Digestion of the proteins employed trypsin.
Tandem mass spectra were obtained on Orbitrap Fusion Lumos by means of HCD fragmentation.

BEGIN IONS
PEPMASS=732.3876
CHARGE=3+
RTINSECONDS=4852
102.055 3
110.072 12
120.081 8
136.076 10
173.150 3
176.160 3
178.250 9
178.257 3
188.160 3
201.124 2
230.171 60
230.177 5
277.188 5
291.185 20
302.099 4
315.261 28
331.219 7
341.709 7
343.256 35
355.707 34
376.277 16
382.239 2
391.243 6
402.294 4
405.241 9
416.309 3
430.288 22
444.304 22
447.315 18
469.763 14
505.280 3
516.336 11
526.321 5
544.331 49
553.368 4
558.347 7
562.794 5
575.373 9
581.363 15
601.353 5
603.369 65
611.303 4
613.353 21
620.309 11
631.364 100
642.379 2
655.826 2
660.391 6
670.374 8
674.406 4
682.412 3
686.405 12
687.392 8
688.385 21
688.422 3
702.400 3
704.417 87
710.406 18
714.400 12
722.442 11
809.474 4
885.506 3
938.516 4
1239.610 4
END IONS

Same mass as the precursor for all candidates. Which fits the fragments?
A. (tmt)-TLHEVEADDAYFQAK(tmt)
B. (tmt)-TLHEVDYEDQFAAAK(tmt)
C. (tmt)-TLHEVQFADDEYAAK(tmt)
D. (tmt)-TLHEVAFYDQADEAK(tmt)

Candidate A. Tally of matched b and y ions: 20 for A, 10 for B, 10 for C and 10 for D.

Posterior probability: 99%
Assigned peaks:
imm. E	102.055
imm. H	110.072
imm. F	120.081
imm. Y	136.076
cleaved tag	230.171
b3++	291.185
ADD internal	302.099
b1	331.219
b4++	355.707
y1	376.277
b5++	405.241
a2	416.309
y2-NH3	430.288
b2	444.304
y2	447.315
b6++	469.763
b7++	505.280
a3	553.368
y3-NH3	558.347
b8++	562.794
y3	575.373
b3	581.363
b9-H2O++	611.303
b9++	620.309
b10++	655.826
a4	682.412
b4	710.406
y4	722.442
b5	809.474
y5	885.506
b6	938.516
b9	1239.610